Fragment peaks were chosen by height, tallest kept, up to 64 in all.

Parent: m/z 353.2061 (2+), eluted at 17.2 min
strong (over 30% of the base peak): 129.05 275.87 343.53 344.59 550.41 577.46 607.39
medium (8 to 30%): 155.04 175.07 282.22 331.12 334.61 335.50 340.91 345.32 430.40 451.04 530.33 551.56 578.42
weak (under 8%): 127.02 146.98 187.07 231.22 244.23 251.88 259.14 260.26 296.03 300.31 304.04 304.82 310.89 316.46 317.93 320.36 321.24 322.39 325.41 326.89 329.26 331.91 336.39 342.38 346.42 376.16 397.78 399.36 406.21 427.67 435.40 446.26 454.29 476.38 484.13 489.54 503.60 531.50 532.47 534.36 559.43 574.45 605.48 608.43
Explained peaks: y1 +K = 146.98, y4 +GHI = 454.29, b2 +GP = 155.04, b5 +PGH = 446.26, b6 +I = 559.43, y1-H2O = 129.05, a2 = 127.02, parent-H2O²⁺ = 344.59
Candidates:
1. GPPGHIK: 85%
Modifications: none; Elemental formula: C32H52N10O8; Error: +1.0 ppm; Explained intensity: 23%; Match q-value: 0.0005; Protein match: Collagen alpha-1(XV) chain (COL15A1, P39059); Taxon: Homo sapiens; Precursor neutral mass: 704.398 Da

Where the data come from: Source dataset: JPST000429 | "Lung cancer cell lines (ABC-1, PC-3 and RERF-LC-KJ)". Source species: Homo sapiens. The sample: strain: PC-3; material: cells; health: lung adenocarcinoma. The digestion used trypsin. The spectra come from LTQ Orbitrap, and fragmentation was by CID. Low-resolution MS/MS; allow 0.5 m/z on fragment masses.